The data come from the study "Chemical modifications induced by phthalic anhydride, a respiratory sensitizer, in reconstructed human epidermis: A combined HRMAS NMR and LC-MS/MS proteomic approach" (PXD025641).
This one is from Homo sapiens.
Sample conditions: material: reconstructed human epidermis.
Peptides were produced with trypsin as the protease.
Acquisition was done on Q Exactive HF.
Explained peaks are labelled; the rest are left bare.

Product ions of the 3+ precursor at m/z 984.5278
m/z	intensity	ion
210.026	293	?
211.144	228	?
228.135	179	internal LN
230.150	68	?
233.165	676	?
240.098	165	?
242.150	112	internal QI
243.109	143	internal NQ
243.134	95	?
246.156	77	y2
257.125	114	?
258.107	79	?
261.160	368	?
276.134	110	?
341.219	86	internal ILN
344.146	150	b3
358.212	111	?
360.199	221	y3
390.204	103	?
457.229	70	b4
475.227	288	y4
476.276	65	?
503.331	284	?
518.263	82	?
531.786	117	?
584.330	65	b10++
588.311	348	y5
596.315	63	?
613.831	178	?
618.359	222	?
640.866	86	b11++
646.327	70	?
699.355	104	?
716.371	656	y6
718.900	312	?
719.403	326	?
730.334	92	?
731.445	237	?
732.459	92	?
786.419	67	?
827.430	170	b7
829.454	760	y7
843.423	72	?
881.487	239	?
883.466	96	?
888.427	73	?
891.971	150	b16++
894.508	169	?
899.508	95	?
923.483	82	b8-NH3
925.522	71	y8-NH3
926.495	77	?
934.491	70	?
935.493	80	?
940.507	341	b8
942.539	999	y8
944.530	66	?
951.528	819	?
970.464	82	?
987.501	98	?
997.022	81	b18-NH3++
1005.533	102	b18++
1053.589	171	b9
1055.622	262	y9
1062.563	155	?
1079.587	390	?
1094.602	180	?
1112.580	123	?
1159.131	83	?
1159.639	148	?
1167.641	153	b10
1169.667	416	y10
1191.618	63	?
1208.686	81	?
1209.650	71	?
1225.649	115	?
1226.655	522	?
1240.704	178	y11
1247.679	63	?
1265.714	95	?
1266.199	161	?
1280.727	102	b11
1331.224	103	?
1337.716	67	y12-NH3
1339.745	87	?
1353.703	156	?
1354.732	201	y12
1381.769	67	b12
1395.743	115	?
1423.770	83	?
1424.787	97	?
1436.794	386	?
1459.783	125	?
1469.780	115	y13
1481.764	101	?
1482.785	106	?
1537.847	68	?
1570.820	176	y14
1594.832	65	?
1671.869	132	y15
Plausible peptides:
1. IDDLKNQILNLTTDNANILLQIDNAR: 0.99
Mods: none; Elemental formula: C126H215N37O44; Theoretical neutral mass: 2950.5724 Da; Share of listed intensity explained: 41%; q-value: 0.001; Protein match: Keratin, type I cytoskeletal 10 (KRT10, P13645); Position in protein: 203-228; Precursor neutral mass: 2950.562 Da; Termini: one end was not made by the enzyme; Residues the ladder does not order: I1-D3, K5-Q7, A25-R26